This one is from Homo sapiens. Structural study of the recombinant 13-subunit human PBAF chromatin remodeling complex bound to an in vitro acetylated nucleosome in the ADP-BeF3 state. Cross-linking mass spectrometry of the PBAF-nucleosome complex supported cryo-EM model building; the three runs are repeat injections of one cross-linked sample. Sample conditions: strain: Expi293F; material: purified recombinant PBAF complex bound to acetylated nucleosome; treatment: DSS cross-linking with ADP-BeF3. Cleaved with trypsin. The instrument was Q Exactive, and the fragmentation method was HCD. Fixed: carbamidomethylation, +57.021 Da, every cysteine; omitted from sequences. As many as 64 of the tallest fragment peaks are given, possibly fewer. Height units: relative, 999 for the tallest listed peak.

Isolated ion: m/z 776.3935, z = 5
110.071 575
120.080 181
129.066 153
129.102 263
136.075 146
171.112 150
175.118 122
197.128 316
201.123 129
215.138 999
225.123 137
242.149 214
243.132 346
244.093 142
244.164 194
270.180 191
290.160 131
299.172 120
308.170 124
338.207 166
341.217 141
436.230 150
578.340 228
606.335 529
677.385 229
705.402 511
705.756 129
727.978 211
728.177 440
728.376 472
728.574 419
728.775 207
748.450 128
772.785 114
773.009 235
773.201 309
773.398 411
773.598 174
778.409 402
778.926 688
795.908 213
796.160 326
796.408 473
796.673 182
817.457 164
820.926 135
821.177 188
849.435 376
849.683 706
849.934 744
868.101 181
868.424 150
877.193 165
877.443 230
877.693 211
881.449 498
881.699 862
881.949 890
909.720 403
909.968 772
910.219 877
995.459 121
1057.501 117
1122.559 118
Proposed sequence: EIIQDVTLHDLDVANARPQGGQDILSMMGQLM(ox)KPK [45%]; or EIIQDVTLHDLDVANARPQGGQDILSM(ox)MGQLMKPK [5%]; or EIIQDVTLHDLDVANARPQGGQDILSMM(ox)GQLMKPK [5%]
Too few site-determining ions to place the modification firmly.
Peak labels for the leading candidate: 215.138 = a2, 110.071 = H immonium, 796.408 = y22 3+, 773.398 = b14-NH3 2+, 243.132 = b2, 129.102 = y1-H2O, 244.164 = y2, 338.207 = b3-H2O, 817.457 = y7, 225.123 = b2-H2O, 772.785 = precursor-H2O 5+